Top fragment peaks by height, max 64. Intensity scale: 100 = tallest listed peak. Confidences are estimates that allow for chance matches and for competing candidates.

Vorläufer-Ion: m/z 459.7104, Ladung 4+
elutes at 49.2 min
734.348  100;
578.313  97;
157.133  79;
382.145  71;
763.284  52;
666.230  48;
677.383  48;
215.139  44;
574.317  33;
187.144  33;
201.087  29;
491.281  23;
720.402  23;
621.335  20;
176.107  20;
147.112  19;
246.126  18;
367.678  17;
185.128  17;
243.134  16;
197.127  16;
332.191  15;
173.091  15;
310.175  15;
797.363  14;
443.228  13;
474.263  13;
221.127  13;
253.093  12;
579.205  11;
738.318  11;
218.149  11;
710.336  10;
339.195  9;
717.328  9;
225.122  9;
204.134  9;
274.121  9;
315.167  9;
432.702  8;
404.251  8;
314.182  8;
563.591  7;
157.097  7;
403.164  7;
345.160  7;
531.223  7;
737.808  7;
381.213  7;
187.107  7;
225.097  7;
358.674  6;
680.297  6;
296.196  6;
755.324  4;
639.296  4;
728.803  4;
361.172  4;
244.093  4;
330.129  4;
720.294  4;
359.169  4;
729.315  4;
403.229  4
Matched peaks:
| m/z | ion |
|---|---|
| 147.11 | y1 +K |
| 310.18 | y2 +Y |
| 381.21 | y3 +A |
| 639.30 | y5 +EE |
| 710.34 | y6 +A |
| 797.36 | y7 +S |
| 680.30 | y12(2+) |
| 737.81 | y13(2+) +D |
| 563.59 | y15(3+) +TI |
| 728.80 | y13-18(2+) |
| 755.32 | b14-17(2+) |
| 221.13 | a2 |
Leading candidate: FTIDHSSNHSAEEAYK
Certainty: 90%
Mods: none; Elemental formula: C79H114N22O29; Calculated mass: 1834.8122 Da; Error: +0.2 ppm; Share of listed intensity explained: 9%; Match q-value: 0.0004; Protein match: Polyhydroxyalkanoic acid system protein (Bd3312, Q6MI58); Location: 4-19; Protein's organism: Bdellovibrio bacteriovorus; Neutral mass: 1834.812 Da; Order not fixed by the main ion series: T2-I3, H5-H9

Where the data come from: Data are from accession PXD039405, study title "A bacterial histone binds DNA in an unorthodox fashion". Experimental condition: organism: Bdellovibrio bacteriovorus; material: cells; extract: whole cell extract; method: Q Exactive, HCD, 120 min gradient. Digestion was done with trypsin. The data were collected using HCD fragmentation.